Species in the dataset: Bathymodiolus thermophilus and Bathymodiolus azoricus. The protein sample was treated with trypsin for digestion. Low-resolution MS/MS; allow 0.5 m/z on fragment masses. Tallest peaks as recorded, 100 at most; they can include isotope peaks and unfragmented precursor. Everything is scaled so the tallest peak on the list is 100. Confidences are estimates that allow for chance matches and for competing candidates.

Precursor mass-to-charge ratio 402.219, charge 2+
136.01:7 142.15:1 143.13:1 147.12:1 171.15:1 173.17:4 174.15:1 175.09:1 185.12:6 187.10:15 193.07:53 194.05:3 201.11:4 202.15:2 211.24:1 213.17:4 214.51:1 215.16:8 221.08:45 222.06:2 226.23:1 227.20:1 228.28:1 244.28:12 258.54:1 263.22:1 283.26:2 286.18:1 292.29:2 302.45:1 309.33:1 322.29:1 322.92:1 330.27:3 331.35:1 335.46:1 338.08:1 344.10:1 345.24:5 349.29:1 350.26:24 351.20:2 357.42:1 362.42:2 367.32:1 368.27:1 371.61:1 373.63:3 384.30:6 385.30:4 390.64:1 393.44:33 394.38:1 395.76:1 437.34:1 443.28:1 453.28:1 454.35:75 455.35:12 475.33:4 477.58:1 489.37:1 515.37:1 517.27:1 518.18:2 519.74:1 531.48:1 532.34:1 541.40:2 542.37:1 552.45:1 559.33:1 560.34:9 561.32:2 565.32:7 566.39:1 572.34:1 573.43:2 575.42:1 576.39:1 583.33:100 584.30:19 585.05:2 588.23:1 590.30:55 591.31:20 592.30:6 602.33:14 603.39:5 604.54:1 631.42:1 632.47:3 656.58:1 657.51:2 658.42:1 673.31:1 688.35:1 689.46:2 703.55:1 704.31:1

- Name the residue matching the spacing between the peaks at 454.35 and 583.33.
  The gap is 128.98, which matches glutamate (E), residue mass 129.04.

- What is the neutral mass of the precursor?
  It comes to 802.423 Da, via (m/z − 1.00728) × 2.

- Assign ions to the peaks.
  136.01 imm. Y
193.07 a_2
221.08 b_2
244.28 y_2
350.26 b_3
351.20 b_3 isotope
393.44 precursor-H2O++
454.35 y_4
455.35 y_4 isotope
560.34 b_5
561.32 b_5 isotope
565.32 y_5-H2O
566.39 y_5-H2O isotope
583.33 y_5
584.30 y_5 isotope
657.51 b_6
658.42 b_6 isotope

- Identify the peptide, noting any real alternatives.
  GYEPLPK (confidence 0.90)

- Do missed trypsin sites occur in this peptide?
  The peptide contains none.

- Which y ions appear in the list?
  y2, y4 and y5.

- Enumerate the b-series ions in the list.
  b2, b3, b5 and b6.